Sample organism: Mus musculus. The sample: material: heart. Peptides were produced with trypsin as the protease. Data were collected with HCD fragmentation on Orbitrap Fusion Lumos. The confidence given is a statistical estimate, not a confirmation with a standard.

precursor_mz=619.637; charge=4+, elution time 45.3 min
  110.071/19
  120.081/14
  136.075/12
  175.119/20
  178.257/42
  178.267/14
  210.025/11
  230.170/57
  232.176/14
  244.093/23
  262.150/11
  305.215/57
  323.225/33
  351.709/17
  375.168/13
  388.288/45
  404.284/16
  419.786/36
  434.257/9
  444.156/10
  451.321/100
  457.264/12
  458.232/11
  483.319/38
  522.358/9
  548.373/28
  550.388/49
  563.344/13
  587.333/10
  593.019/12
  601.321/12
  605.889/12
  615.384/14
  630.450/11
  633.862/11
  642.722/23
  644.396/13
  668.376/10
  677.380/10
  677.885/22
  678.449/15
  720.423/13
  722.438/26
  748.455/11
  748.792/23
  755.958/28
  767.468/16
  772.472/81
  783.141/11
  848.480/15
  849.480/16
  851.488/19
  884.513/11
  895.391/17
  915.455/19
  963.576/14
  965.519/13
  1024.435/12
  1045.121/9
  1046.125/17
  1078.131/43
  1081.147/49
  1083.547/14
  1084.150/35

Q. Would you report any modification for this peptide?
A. Yes: a TMTpro tag on the N-terminus, a TMTpro tag on K1, a TMTpro tag on K5 and a TMTpro tag on K11.

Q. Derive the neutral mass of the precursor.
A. The m/z less the proton mass (1.00728), all multiplied by 4, is 2474.519 Da.

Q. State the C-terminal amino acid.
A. K = lysine.

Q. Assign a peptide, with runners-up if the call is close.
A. (tmtpro)-K(tmtpro)LDIK(tmtpro)NEGDVK(tmtpro) - 0.99

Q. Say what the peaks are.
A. 305.215 whole tag, 451.321 y1, 483.319 b3++, 550.388 y2, 615.384 precursor-NH3++++, 642.722 b9+++, 722.438 y4, 755.958 y8++, 851.488 y5, 963.576 b9++, 965.519 y6

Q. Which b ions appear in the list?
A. b3 and b9.

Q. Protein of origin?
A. Induced myeloid leukemia cell differentiation protein Mcl-1 homolog (Mcl1, P97287), residues 215 to 225.

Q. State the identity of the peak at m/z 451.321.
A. Identity of m/z 451.321: y1 - the last residue (K), charge 1+.

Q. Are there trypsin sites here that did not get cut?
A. Yes: after K1 and K5 (2 in all).